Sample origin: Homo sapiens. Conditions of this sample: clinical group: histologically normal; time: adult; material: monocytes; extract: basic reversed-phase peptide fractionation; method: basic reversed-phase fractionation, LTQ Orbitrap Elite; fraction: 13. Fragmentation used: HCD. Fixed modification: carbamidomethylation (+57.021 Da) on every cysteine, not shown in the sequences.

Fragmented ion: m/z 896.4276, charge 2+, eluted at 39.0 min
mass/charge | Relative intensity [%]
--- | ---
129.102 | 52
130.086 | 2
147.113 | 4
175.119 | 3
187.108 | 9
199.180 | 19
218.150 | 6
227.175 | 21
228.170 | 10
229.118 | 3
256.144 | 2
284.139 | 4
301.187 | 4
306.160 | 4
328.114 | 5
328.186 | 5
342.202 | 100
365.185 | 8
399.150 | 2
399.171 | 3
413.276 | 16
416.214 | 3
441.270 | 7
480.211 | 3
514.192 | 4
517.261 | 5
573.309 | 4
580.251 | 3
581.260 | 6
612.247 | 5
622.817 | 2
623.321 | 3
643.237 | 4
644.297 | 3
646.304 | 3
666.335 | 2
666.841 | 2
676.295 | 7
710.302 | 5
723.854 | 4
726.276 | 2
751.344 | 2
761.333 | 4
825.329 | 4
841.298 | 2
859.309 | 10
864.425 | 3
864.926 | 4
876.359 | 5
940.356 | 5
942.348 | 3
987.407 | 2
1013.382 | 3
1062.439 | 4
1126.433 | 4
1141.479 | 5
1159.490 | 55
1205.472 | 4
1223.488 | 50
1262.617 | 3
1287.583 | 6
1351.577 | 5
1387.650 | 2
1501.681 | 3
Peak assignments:
147.113: y1
218.150: y2
365.185: y3
480.211: y4
581.260: y5
710.302: y6
825.329: y7
940.356: y8
1126.433: y9
1223.488: y10
612.247: y10²⁺
1351.577: y11
676.295: y11²⁺
227.175: b2
342.202: b3
441.270: b4
129.102: y1-H2O
130.086: y1-NH3
301.187: y3-CH4SO
416.214: y4-CH4SO
517.261: y5-CH4SO
646.304: y6-CH4SO
761.333: y7-CH4SO
876.359: y8-CH4SO
1062.439: y9-CH4SO
1159.490: y10-CH4SO
1205.472: y10-H2O
580.251: y10-CH4SO²⁺
1287.583: y11-CH4SO
644.297: y11-CH4SO²⁺
1501.681: y13-CH4SO
199.180: a2
413.276: a4
864.425: precursor-CH4SO²⁺
228.170: int(VK)
229.118: int(LD)
256.144: int(PW-CO)
284.139: int(PW)
328.186: int(LDV)
514.192: int(PWDD)
643.237: int(PWDDE)
864.926: precursor-CH4SO²⁺ M+1
Sequence: LLDVKPWDDETDM[+15.9949]AK
Assignment confidence: secure
Modifications: oxidation on M13
Chemical formula: C78H122N18O28S
Calculated mass: 1790.8397 Da
Precursor mass error: +0.5 ppm
Species: Homo sapiens
Order taken from the database: none